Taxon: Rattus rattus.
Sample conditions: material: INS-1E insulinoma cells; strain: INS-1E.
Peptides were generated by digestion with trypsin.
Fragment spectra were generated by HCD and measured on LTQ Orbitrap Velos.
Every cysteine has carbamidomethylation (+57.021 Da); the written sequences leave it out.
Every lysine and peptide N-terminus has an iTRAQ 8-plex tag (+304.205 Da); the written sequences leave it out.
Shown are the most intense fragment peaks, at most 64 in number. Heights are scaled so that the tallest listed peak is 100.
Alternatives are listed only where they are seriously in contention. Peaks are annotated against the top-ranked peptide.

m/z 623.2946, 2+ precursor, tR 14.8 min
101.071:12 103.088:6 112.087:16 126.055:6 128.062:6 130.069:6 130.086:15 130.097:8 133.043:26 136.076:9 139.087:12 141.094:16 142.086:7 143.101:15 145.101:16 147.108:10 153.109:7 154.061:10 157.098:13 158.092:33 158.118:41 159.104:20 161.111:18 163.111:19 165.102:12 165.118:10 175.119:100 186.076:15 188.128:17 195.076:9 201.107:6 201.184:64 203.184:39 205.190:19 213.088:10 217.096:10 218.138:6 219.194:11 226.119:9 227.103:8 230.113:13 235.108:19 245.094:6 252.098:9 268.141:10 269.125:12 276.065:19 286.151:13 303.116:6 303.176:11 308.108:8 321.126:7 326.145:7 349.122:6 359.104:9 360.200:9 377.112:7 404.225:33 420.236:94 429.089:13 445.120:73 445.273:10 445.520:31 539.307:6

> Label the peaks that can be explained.
imm Q at 101.071; imm R-NH3 at 112.087; imm C(cam) at 133.043; y1-NH3 at 158.092; y1 at 175.119; y2-NH3 at 286.151; y2 at 303.176; internal CDT-H2O at 359.104; internal CDT at 377.112; y3 at 404.225; b1 at 420.236; a2 at 539.307

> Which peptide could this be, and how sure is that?
DFCDTQR
ID confidence: very strong

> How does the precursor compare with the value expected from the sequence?
The error is -1.3 ppm relative to the theoretical m/z of 623.2954.

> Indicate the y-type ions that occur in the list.
y1, y2 and y3.

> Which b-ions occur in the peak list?
b1.

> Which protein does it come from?
Nitric oxide synthase, inducible (Nos2, Q06518, Rattus norvegicus), residues 379 to 385; the same sequence is also encoded elsewhere (other genes: 1).